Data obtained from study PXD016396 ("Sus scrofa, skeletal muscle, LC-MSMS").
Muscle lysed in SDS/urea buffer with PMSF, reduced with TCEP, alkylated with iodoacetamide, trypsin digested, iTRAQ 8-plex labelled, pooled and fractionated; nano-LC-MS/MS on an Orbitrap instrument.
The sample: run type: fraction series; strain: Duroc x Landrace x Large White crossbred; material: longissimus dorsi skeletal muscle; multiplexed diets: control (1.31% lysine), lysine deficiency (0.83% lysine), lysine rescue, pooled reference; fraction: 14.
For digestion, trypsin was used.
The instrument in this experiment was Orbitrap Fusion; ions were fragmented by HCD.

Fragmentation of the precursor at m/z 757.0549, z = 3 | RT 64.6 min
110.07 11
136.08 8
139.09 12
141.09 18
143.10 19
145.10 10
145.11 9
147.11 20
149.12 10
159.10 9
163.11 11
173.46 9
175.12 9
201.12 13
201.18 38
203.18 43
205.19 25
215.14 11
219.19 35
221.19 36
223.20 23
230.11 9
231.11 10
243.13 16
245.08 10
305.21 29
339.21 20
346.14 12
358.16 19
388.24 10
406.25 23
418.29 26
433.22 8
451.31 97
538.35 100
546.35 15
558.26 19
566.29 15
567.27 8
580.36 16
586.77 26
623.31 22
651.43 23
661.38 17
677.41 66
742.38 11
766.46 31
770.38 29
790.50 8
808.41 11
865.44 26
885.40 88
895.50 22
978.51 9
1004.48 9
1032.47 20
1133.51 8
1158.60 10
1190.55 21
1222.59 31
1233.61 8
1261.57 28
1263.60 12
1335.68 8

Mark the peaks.
m/z 451.31: y1
m/z 538.35: y2
m/z 651.43: y3
m/z 766.46: y4
m/z 895.50: y5
m/z 406.25: b1
m/z 566.29: b2
m/z 623.31: b3
m/z 770.38: b4
m/z 885.40: b5
m/z 1032.47: b6
m/z 1133.51: b7
m/z 1190.55: b8
m/z 1261.57: b9
m/z 742.38: a4
m/z 230.11: internal TGA
m/z 358.16: internal LED

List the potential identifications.
1. (itraq8)-TC(cam)GFDFTGALEDISK(itraq8) | 99%